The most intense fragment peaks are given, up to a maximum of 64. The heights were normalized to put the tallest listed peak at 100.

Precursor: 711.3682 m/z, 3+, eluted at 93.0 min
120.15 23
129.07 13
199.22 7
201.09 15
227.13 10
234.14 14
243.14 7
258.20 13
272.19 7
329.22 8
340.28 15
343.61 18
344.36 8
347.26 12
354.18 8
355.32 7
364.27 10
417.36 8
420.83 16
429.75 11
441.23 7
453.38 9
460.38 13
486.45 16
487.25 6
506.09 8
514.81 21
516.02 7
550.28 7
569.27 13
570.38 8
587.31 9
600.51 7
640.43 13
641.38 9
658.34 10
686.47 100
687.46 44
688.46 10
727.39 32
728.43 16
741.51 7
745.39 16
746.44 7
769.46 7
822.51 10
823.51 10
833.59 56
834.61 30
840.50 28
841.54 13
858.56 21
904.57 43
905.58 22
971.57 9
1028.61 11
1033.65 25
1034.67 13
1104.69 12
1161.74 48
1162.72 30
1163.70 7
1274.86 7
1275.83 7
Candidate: EGGQSGAASILGAEAFPELLSK
Match confidence: very high, 99%
Chemical formula: C93H150N24O33
Calculated monoisotopic mass: 2131.0797 Da
Explained intensity: 76%
Bonds covered: 13 of 21
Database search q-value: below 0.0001
Taxon: Toxoplasma gondii
Observed mass: 2131.083 Da
Assigned peaks: 686.47 y(6)+, 833.59 y(7)+, 1161.74 y(11)+, 687.46 y(6)+ M+1, 904.57 y(8)+, 727.39 b(9)-H2O+, 1162.72 y(11)+ M+1, 834.61 y(7)+ M+1, 840.50 b(10)-H2O+, 1033.65 y(9)+, 120.15 imm F, 905.58 y(8)+ M+1, 514.81 b(12)++, 858.56 b(10)+, 745.39 b(9)+, 486.45 b(11)++, 728.43 b(9)-H2O+ M+1, 234.14 y(2)+, 640.43 b(8)-H2O+, 841.54 b(10)-H2O+ M+1, 569.27 b(7)-H2O+, 460.38 y(4)+, 1034.67 y(9)+ M+1, 347.26 y(3)+, 1104.69 y(10)+, 1028.61 b(12)+, 429.75 b(10)++, 658.34 b(8)+, 971.57 b(11)+, 587.31 b(7)+, 417.36 y(7)++, 329.22 y(3)-H2O+, 354.18 b(4)-H2O+, 550.28 b(13)++, 1274.86 y(12)+, 1275.83 y(12)+ M+1, 746.44 b(9)+ M+1, 441.23 b(5)-H2O+

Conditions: The sample was taken from Toxoplasma gondii. The peptides result from digestion with trypsin. Which instrument? Orbitrap Eclipse. Low-resolution MS/MS; allow 0.5 m/z on fragment masses.